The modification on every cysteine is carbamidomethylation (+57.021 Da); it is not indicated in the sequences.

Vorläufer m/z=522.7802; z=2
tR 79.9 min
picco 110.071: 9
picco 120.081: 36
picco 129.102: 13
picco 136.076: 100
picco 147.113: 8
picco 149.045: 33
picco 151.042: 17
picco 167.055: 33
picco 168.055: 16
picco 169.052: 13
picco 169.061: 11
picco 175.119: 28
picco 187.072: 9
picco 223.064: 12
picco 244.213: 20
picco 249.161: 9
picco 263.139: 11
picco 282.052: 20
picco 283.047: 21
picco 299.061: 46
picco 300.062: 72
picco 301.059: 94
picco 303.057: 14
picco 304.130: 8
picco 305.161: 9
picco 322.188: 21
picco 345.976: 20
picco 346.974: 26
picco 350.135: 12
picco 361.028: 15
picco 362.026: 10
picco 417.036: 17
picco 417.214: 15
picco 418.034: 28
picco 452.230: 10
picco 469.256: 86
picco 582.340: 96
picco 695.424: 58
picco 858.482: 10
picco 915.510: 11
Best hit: EGYLLFFR, 99%
Formula: C52H73N11O12
Theoretical neutral mass: 1043.5440 Da
Share of listed intensity explained: 45%
Backbone bonds with an ion: 7 of 7
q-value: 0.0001
From protein: Exportin-1/Importin-beta-like domain-containing protein (EHI_040630, C4M5P2)
Protein positions: 771-778
Observed mass: 1043.546 Da
What each peak is: y1 (175.119) | y2 (322.188) | y3 (469.256) | y4 (582.340) | y5 (695.424) | y6 (858.482) | y7 (915.510) | b2 (187.072) | b3 (350.135) | y2-NH3 (305.161) | y3-NH3 (452.230) | b2-H2O (169.061) | imm F (120.081) | imm Y (136.076)

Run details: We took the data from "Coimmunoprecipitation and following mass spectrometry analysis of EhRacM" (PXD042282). The sample analysed here came from Entamoeba histolytica HM-1:IMSS. Experimental condition: strain: HM-1:IMSS; material: trophozoites; genotype: HA-EhRacM overexpression; treatment: DSP crosslinking; medium: BIS medium; extract: anti-HA co-immunoprecipitation eluate. The peptides come from proteins digested with trypsin. Instrument: Orbitrap Fusion Lumos.